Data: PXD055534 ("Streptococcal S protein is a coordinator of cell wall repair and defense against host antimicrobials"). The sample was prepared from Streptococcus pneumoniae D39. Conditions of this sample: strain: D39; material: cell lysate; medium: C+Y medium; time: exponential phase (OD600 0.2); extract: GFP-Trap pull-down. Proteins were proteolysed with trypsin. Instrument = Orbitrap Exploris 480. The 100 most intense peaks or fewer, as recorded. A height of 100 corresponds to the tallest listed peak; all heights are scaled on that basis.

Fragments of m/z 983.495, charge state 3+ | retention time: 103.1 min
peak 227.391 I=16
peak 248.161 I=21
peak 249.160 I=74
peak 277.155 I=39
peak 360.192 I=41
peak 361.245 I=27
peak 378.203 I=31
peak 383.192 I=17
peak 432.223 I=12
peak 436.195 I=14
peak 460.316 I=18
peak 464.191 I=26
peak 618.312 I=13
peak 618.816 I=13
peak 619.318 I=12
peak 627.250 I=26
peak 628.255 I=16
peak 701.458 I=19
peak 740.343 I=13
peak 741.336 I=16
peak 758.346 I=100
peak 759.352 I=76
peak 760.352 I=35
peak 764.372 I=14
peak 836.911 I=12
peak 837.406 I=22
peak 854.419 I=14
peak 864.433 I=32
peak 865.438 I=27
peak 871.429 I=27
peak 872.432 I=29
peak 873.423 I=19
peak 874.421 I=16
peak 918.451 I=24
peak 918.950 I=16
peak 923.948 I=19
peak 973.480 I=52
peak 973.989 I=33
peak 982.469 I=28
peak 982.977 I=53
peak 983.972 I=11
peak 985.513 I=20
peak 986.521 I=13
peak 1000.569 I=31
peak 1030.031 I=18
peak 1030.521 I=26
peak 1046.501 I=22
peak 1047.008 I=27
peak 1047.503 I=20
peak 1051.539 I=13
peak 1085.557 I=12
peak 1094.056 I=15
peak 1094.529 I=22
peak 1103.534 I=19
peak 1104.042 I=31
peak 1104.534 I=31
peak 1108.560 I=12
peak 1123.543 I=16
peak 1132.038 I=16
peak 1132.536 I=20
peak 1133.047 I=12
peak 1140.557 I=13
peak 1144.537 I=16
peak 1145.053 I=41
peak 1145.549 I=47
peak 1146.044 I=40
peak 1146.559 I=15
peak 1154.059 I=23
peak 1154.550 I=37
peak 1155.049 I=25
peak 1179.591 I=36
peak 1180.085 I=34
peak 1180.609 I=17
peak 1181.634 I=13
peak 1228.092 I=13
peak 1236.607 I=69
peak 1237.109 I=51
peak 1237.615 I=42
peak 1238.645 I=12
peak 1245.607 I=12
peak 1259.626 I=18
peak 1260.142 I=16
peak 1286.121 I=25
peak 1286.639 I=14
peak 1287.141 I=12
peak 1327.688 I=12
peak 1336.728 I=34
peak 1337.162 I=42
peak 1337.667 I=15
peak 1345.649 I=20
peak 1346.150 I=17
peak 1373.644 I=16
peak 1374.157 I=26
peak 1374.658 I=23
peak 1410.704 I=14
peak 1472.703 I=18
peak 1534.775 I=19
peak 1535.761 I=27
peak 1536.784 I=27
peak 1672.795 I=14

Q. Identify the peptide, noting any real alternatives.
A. IYTVNGNQIVVDDMDRDPSDQIVLTK
Probability correct: 0.99

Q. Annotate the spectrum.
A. y2 (248.16); y3 (361.25); y4 (460.32); y6 (701.46); y9 (1000.57); y16++ (923.95); y17++ (973.48); y18++ (1030.03); y19++ (1094.06); y21++ (1179.59); y22++ (1236.61); b2 (277.16); b3 (378.20); y22-NH3++ (1228.09); b3-H2O (360.19); b8-H2O (872.43); b8-NH3 (873.42); b9-H2O (985.51); b10-NH3 (1085.56); a2 (249.16); b8-NH3 isotope (874.42); y17++ isotope (973.99); b9-H2O isotope (986.52); y21++ isotope (1180.09); y22++ isotope (1237.11); y22++ 2nd isotope (1237.62)

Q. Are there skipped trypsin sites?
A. Missed after R16; count 1.